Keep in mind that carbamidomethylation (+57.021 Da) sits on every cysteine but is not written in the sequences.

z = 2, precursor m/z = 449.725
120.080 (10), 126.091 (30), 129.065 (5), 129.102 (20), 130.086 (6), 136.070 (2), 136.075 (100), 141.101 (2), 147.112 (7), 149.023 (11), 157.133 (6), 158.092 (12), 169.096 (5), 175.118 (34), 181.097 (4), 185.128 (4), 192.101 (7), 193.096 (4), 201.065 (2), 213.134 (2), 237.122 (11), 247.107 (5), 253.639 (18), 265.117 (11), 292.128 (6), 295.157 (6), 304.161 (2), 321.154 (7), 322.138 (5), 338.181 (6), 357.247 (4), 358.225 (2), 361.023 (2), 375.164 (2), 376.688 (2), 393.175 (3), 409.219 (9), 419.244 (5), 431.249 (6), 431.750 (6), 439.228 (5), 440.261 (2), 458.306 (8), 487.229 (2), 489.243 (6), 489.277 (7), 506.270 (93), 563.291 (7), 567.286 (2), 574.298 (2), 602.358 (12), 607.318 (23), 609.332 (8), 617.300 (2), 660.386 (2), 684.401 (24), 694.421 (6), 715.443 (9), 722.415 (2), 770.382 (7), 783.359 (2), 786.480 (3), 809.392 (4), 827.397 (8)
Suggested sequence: AGYTPAYR
Match confidence: 0.99
Mods: none
Molecular formula: C41H59N11O12
Monoisotopic mass: 897.4345 Da
Source protein: Altered inheritance of mitochondria protein 20 (AIM20, P40451)
Species: Saccharomyces cerevisiae
Neutral mass: 897.435 Da
Order not fixed by the main ion series: none
Annotated peaks: b2 (129.065) | Y immonium (136.075) | internal-PA-28 (141.101) | y1-17 (158.092) | internal-PA (169.096) | y1 (175.118) | internal-YT-28 (237.122) | internal-YT-18 (247.107) | y4^2+ (253.639) | internal-YT (265.117) | b3 (292.128) | y5-18^2+ (295.157) | y5^2+ (304.161) | y2-17 (321.154) | internal-GYT (322.138) | y2 (338.181) | b4-18 (375.164) | y6-18^2+ (376.688) | b4 (393.175) | y3 (409.219) | y4-17 (489.243) | y4 (506.270) | y5 (607.318) | y6 (770.382) | y7-18 (809.392) | y7 (827.397)

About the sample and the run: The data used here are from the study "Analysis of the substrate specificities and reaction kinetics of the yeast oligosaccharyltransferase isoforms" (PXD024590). Source species: Saccharomyces cerevisiae. Immunopurified OST complexes (Ost4-1D4 tag) digested by FASP with trypsin; for site occupancy, peptides deglycosylated with EndoH; C18 ZipTip desalting; nanoLC C18 on Q Exactive, HCD data-dependent MS/MS (400–2000 m/z for occupancy, 800–2000 m/z for glycoprofiling). Sample details: strain: BY4742 derivative; material: purified oligosaccharyltransferase complex; genotype: OST3 complex only (ost6 deletion, OST3 overexpression, OST4-1D4 tag); extract: tryptic peptides, EndoH deglycosylated. Peptides were produced with trypsin as the protease. For these measurements the instrument was Q Exactive and fragmentation was done by HCD.